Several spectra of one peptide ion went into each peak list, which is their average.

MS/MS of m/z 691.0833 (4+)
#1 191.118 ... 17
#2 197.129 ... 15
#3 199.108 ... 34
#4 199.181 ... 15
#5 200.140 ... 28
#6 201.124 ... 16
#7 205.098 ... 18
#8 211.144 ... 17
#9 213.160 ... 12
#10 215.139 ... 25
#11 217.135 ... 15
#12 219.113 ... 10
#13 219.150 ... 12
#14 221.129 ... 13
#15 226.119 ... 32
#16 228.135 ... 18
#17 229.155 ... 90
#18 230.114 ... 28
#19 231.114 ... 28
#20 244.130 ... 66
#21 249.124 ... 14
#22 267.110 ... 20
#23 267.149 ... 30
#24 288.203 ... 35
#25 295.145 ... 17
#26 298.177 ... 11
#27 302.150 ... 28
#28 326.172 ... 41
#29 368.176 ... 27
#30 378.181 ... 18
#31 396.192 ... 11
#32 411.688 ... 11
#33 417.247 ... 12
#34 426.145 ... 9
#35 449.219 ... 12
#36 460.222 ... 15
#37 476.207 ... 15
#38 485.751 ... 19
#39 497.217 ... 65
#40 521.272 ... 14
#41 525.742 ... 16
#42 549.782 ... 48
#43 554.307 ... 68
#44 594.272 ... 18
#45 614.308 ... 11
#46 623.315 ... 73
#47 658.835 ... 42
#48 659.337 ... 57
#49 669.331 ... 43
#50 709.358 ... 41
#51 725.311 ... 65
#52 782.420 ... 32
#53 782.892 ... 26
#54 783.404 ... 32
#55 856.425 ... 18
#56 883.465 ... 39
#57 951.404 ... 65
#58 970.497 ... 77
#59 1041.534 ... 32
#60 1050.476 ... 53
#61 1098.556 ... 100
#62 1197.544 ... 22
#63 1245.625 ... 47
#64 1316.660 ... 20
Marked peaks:
y2 +LR: 288.203
y3 +E: 417.247
y4 +H: 554.307
y5 +D: 669.331
y6 +L: 782.420
y7 +T: 883.465
y8 +S: 970.497
y8²⁺: 485.751
y9 +A: 1041.534
y9²⁺: 521.272
y10 +G: 1098.556
y10²⁺: 549.782
y11 +F: 1245.625
y11²⁺: 623.315
y12 +A: 1316.660
y12²⁺: 658.835
y13²⁺ +T: 709.358
y14²⁺ +F: 782.892
y15²⁺ +F: 856.425
b2 +VM: 231.114
b3 +H: 368.176
b4 +E: 497.217
b5 +P: 594.272
b6 +M: 725.311
b7²⁺ +P: 411.688
b8 +E: 951.404
b8²⁺: 476.207
b9 +V: 1050.476
b9²⁺: 525.742
b10 +F: 1197.544
y11-H2O²⁺: 614.308
AF-CO internal: 191.118
TL-H2O internal: 197.129
FG internal: 205.098
TL internal: 215.139
AF internal: 219.113
FT-CO internal: 221.129
FT internal: 249.124
HE internal: 267.110
FF-CO internal: 267.149
FF internal: 295.145
PEV internal: 326.172
FFT-H2O internal: 378.181
FFT internal: 396.192
y12²⁺ 13C: 659.337
y14²⁺ 13C: 783.404
Sequence: VMHEPMPEVFFTAFGASTLDHELR (high, 99%)
PTMs: none; Calculated mass: 2760.3040 Da; From protein: Mechanosensitive channel MscK (mscK, P77338); Position in protein: 1032-1055; Residues whose order the peaks leave open: V1-M2, L23-R24

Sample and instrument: The biological material was derived from Escherichia coli. Fragmentation method: HCD.